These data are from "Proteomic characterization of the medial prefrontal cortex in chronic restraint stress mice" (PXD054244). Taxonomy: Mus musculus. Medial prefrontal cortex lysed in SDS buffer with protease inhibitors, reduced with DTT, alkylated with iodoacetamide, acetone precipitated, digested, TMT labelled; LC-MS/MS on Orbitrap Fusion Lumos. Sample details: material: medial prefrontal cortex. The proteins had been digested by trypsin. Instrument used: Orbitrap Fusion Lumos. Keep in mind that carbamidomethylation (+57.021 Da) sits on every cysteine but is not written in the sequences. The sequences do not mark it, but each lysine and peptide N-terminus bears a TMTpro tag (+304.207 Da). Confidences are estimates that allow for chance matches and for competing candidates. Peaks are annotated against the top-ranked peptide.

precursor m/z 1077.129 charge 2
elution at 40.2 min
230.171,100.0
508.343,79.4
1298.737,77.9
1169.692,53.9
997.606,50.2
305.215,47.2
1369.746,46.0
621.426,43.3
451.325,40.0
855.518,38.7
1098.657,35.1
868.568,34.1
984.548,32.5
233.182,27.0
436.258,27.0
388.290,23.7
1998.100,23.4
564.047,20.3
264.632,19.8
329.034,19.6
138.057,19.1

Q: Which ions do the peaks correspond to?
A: [(305.22, "cleaved tag"), (436.26, "b1"), (451.33, "y1"), (508.34, "y2"), (621.43, "y3"), (855.52, "y5"), (868.57, "b2"), (997.61, "b3"), (1098.66, "b4"), (1169.69, "b5"), (1298.74, "b6"), (1369.75, "b7")]

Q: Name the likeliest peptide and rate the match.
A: MKETAEAYLGK (near certain)

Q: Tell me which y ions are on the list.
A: y1, y2, y3 and y5.